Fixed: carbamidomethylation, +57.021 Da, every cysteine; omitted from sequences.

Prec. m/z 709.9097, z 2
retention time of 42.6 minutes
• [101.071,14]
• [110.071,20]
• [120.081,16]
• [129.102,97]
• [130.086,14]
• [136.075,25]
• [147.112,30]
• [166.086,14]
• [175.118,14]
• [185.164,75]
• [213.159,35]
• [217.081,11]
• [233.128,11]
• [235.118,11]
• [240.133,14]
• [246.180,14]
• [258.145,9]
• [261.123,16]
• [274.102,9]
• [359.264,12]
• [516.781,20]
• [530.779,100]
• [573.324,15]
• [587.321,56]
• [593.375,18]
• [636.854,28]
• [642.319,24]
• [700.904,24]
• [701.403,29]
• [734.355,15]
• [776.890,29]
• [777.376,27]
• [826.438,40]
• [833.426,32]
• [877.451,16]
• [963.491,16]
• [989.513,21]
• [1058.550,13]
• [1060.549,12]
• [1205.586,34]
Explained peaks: 101.07 a(1), 110.07 imm H, 129.10 y(1)-H2O, 130.09 y(1)-NH3, 147.11 y(1), 185.16 int(LV-CO), 213.16 int(LV), 235.12 int(PH), 246.18 y(2), 359.26 y(3), 530.78 b(9)++, 587.32 b(10)++, 593.38 y(5), 636.85 b(11)++, 642.32 b(5), 700.90 precursor-H2O++, 701.40 precursor-H2O++ isotope, 826.44 b(7), 1060.55 b(9)
Possible peptides:
1. QRIEDLAPHLVK 90%
Mods: none
Elemental formula: C63H107N19O18
Theoretical neutral mass: 1417.8041 Da
Mass error: +0.5 ppm
Explained intensity: 63%
Order taken from the database: Q1-D5, L6-A7, P8-H9

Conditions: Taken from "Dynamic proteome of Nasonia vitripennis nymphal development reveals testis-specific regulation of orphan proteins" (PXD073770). Species: Nasonia vitripennis. Enzyme used for proteolysis: trypsin. Run on Q Exactive HF.